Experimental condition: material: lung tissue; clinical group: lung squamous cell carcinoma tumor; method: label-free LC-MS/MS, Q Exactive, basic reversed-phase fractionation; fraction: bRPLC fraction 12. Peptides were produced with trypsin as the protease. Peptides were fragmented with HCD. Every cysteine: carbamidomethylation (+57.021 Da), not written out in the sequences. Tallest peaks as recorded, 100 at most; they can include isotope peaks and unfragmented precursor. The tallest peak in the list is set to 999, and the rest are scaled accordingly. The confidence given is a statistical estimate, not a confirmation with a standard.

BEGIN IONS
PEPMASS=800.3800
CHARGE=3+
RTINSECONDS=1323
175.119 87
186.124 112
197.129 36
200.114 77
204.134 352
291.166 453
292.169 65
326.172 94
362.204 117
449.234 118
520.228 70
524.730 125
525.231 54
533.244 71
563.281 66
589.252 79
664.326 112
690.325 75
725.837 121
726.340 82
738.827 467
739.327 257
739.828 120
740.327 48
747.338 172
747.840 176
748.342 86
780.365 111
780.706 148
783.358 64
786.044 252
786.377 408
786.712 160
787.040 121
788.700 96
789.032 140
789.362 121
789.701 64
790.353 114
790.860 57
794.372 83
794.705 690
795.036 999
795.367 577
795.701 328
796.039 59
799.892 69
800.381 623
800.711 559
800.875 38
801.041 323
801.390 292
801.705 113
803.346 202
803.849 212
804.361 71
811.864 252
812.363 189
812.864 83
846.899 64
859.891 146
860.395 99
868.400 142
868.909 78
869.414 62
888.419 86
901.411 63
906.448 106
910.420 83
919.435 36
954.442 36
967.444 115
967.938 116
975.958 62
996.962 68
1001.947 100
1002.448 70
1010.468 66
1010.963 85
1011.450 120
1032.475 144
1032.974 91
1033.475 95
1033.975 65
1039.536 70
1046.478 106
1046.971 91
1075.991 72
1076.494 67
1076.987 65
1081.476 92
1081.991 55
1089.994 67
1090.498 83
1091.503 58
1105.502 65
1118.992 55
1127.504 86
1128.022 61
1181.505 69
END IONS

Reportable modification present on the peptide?
Yes, list carbamylation on the N-terminus.

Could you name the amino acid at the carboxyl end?
K, that is, lysine.

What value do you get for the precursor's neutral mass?
First m/z − 1.00728, then × 3: 2398.118 Da.

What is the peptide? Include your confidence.
- (+43.01)-RHAEQERDELADEITNSASGK (0.99)

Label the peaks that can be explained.
204.134 = y(2); 291.166 = y(3); 362.204 = y(4); 449.234 = y(5); 563.281 = y(6); 664.326 = y(7); 906.448 = y(9); 200.114 = b(1); 533.244 = b(8)++; 747.338 = b(12)++; 811.864 = b(13)++; 868.400 = b(14)++; 975.958 = b(16)++; 186.124 = y(2)-H2O; 520.228 = b(4)-NH3; 524.730 = b(8)-NH3++; 589.252 = b(9)-NH3++; 738.827 = b(12)-NH3++; 803.346 = b(13)-NH3++; 859.891 = b(14)-NH3++; 910.420 = b(15)-NH3++; 967.444 = b(16)-NH3++; 1010.468 = b(17)-H2O++; 1046.478 = b(18)-NH3++; 1089.994 = b(19)-NH3++; 794.372 = precursor-H2O+++; 794.705 = precursor-NH3+++; 800.381 = precursor+++; 292.169 = y(3) 13C; 525.231 = b(8)-NH3++ 13C; 739.327 = b(12)-NH3++ 13C; 739.828 = b(12)-NH3++ 13C2; 740.327 = b(12)-NH3++ 13C3; 747.840 = b(12)++ 13C; 748.342 = b(12)++ 13C2; 795.036 = precursor-NH3+++ 13C; 795.367 = precursor-NH3+++ 13C2; 795.701 = precursor-NH3+++ 13C3; 800.711 = precursor+++ 13C; 801.041 = precursor+++ 13C2; 803.849 = b(13)-NH3++ 13C; 812.363 = b(13)++ 13C; 812.864 = b(13)++ 13C2; 860.395 = b(14)-NH3++ 13C; 868.909 = b(14)++ 13C; 869.414 = b(14)++ 13C2; 967.938 = b(16)-NH3++ 13C; 1010.963 = b(17)-H2O++ 13C; 1046.971 = b(18)-NH3++ 13C; 1090.498 = b(19)-NH3++ 13C

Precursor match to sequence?
Against the calculated m/z of 800.3776, the error is +3.0 ppm.

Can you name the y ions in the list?
y2, y3, y4, y5, y6, y7 and y9.

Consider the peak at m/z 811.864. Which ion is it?
The ion b(13)++ accounts for m/z 811.864: the first 13 residues (RHAEQERDELADE), charge 2+.